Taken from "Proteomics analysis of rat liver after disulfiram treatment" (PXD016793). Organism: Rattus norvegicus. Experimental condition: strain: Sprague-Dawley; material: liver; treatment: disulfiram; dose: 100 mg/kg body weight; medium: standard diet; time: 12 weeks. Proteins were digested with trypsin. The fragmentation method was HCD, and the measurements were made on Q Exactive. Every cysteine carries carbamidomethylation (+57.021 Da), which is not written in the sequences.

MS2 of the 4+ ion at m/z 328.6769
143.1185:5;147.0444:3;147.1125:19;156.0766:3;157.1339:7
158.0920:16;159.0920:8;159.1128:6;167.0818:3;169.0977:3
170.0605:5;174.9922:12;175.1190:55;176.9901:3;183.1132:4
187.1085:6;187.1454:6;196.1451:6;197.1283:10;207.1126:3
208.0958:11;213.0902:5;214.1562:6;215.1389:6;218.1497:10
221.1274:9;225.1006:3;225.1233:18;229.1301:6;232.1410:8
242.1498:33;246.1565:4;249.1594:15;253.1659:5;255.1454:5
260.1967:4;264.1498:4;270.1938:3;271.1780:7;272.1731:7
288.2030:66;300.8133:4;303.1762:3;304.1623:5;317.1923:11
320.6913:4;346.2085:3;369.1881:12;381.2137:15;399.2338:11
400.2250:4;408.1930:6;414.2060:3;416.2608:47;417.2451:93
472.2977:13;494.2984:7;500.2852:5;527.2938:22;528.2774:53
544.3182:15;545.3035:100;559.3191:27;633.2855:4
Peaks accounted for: 147.1125 is y1; 260.1967 is y2; 270.1938 is b2; 399.2338 is b3; 527.2938 is b4; 264.1498 is b4++; 253.1659 is b2-NH3; 255.1454 is b4-H2O++
Ranked matches:
1) LREQMEQHLK [90%]
Chemical formula: C55H94N18O17S; Theoretical neutral mass: 1310.6765 Da; Mass error: +1.5 ppm; Intensity explained: 8%; Cleavages seen: 5 of 9; Neutral mass: 1310.678 Da; Order not shown by the fragments: L1-R2, M5-H8